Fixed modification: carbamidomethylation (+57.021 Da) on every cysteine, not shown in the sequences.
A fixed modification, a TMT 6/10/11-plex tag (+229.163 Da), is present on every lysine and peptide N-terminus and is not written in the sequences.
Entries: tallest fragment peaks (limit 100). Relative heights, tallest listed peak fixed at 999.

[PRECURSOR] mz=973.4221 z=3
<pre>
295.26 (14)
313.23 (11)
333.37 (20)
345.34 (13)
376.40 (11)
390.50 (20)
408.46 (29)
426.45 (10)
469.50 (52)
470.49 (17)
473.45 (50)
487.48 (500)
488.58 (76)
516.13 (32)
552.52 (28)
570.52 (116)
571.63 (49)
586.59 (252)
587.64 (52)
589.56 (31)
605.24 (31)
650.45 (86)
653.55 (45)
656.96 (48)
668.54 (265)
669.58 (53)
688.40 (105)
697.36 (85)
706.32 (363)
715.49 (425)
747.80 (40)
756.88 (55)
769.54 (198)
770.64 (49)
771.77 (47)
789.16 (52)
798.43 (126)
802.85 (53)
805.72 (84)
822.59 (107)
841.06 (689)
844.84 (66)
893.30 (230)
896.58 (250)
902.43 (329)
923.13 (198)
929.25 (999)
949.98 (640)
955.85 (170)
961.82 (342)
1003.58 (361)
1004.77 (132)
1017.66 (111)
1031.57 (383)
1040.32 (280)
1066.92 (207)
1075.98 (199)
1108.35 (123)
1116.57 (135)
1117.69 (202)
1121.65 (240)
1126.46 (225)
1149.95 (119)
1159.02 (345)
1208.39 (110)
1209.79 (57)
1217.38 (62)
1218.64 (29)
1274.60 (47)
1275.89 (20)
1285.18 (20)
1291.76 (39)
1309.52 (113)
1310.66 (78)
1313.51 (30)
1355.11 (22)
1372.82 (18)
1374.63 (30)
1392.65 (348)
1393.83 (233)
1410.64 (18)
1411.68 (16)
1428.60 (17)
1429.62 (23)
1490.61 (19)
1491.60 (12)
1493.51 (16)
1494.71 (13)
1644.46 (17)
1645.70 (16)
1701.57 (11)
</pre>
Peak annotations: y3 at 333.37, b1 at 345.34, y4 at 390.50, y5-H2O at 469.50, y5-H2O+i at 470.49, b2 at 473.45, y5 at 487.48, y5+i at 488.58, y6-H3PO4 at 570.52, y6-H3PO4+i at 571.63, b3 at 586.59, b3+i at 587.64, y6-H2O at 650.45, y6 at 668.54, y6+i at 669.58, y7 at 769.54, b13-H3PO4²⁺ at 802.85, y15²⁺ at 805.72, y8-H2O at 822.59, b14-H2O²⁺ at 893.30, y9 at 1003.58, y9+i at 1004.77, b16²⁺ at 1040.32, b17-H2O²⁺ at 1066.92, y10 at 1116.57, b7 at 1121.65, b18²⁺ at 1126.46, b9-H2O at 1291.76
Candidates: {"DQLPDCYSTT[Phospho]PGGTLYATT[Phospho]PGGTR": "80%", "something unlisted": "20%"}
Measured neutral mass: 2917.244 Da

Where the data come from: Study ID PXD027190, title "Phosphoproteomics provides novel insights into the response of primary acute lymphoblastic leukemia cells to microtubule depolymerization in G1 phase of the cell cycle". Species sampled: Homo sapiens. Experimental condition: strain: ALL-5 primary acute lymphoblastic leukemia cells; material: cells (G1 phase, elutriated); health: acute lymphoblastic leukemia; medium: Iscove's Modified Dulbecco's Medium with supplements; extract: phosphopeptide enriched (TiO2 and Fe-NTA). Proteolysis: trypsin. MS used: Orbitrap Fusion Lumos. Fragment tolerance: 0.5 m/z.